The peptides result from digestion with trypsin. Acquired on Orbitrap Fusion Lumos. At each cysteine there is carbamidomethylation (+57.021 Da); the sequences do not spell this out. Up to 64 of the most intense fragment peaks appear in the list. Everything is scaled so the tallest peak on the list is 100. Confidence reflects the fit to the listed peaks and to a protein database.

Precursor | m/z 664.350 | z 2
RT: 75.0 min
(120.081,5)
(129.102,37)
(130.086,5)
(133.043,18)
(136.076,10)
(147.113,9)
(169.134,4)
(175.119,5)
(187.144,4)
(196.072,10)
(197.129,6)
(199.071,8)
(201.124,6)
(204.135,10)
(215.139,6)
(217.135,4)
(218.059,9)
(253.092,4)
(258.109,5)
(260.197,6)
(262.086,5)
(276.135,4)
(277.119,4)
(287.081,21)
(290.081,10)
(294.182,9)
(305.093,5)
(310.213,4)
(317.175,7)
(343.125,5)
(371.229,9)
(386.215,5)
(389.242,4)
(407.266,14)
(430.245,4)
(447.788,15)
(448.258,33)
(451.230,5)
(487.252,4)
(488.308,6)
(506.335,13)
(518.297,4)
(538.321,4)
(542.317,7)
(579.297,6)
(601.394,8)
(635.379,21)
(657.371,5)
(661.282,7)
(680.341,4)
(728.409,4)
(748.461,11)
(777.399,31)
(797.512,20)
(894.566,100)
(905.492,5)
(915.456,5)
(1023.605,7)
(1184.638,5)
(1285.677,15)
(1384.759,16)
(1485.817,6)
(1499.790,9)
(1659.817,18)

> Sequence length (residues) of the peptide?
Residues: 12.

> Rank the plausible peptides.
GSCEPPVLVELK
How sure: 99%

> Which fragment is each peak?
- 147.113: y1
- 260.197: y2
- 389.242: y3
- 488.308: y4
- 601.394: y5
- 797.512: y7
- 894.566: y8
- 447.788: y8^2+
- 1023.605: y9
- 305.093: b3
- 129.102: y1-H2O
- 130.086: y1-NH3
- 371.229: y3-H2O
- 287.081: b3-H2O
- 294.182: internal PPV
- 310.213: internal PVL
- 407.266: internal PPVL
- 506.335: internal PPVLV
- 538.321: internal PVLVE
- 635.379: internal PPVLVE
- 133.043: immonium C(cam)